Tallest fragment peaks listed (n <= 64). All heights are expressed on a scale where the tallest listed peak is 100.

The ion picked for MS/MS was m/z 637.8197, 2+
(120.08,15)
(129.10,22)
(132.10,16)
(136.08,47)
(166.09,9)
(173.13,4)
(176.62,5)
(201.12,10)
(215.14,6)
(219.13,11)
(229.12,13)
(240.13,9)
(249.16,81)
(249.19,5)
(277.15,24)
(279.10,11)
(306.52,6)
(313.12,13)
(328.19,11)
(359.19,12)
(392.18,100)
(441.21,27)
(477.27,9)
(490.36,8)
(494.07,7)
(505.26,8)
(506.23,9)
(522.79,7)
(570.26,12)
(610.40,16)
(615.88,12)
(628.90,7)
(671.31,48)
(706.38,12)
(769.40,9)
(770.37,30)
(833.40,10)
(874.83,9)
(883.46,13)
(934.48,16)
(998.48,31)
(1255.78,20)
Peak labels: 166.09 y1 +F | 313.12 y2 +M[Oxidation] | 441.21 y3 +K | 570.26 y4 +E | 671.31 y5 +T | 770.37 y6 +V | 883.46 y7 +L | 998.48 y8 +D | 277.15 b2 +LY | 392.18 b3 +D | 505.26 b4 +L | 706.38 y6-CH4SO | 934.48 y8-CH4SO | 249.16 a2 | 477.27 a4 | 173.13 int. VT-CO | 201.12 int. VT | 229.12 int. DL | 279.10 int. YD | 359.19 int. TEK | 506.23 int. TEKM[Oxidation] | 136.08 imm. Y
Interpretation: LYDLVTEKM[Oxidation]F [99%]
Mods: oxidation on M9; Calculated mass: 1273.6264 Da; Precursor mass error: -1.2 ppm; Share of listed intensity explained: 72%; Protein: Nucleotide exchange factor SIL1 (SIL1, Q9H173); Protein's organism: Homo sapiens; Observed mass: 1273.625 Da; Order not shown by the fragments: L1-Y2

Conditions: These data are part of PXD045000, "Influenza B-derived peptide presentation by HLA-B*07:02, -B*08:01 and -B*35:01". Biological source: Homo sapiens. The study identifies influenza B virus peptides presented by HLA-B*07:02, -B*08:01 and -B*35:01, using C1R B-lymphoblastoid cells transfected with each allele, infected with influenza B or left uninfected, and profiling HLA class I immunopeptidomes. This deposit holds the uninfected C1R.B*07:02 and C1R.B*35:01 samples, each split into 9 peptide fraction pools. Recorded for this sample: strain: C1R.B*07:02; material: B-lymphoblastoid cells; genotype: transfected with HLA-B*07:02; treatment: uninfected; extract: HLA class I peptides immunopurified with W6/32 antibody; fraction: pool 1. A protease was not used on the sample before the peptides were measured. For these measurements the instrument was Q Exactive.